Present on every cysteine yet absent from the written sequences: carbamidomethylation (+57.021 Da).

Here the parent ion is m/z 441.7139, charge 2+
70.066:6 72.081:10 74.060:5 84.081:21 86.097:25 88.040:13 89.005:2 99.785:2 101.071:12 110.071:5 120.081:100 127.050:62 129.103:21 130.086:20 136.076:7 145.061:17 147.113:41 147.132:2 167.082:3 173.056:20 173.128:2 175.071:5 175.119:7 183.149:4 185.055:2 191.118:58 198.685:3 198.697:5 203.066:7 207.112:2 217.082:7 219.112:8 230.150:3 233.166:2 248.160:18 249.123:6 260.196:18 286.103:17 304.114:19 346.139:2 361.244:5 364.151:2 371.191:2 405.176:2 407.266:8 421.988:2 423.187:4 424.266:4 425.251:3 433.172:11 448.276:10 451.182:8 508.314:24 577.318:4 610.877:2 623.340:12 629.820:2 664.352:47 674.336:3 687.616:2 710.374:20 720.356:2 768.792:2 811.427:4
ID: GDSDTFIK
Confidence in the match: secure
Lower-ranked matches: none
Modified residues: none; Mass error: +0.2 ppm; Backbone bonds with an ion: 6 of 7; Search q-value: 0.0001; Precursor neutral mass: 881.413 Da; Order not shown by the fragments: G1-D2
Assigned peaks: 120.081 imm F; 147.113 y1; 86.097 imm L/I; 508.314 y4; 84.081 imm K-NH3; 129.103 y1-H2O; 710.374 y6; 130.086 y1-NH3; 173.056 b2; 304.114 internal SDT; 260.196 y2; 286.103 internal SDT-H2O; 145.061 a2; 88.040 imm D; 623.340 y5; 407.266 y3; 451.182 internal SDTF; 74.060 imm T; 364.151 internal DTF; 346.139 internal DTF-H2O
Further peaks fit a co-eluting peptide: AFSESLTK [z=2] - 219.112 b2; 248.160 y2; 361.244 y3; 448.276 y4; 577.318 y5; 664.352 y6

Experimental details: Sample species: Schistosoma mansoni. Conditions of this sample: material: esophageal fragment; time: adult, 45 days after mouse infection. Digestion: trypsin.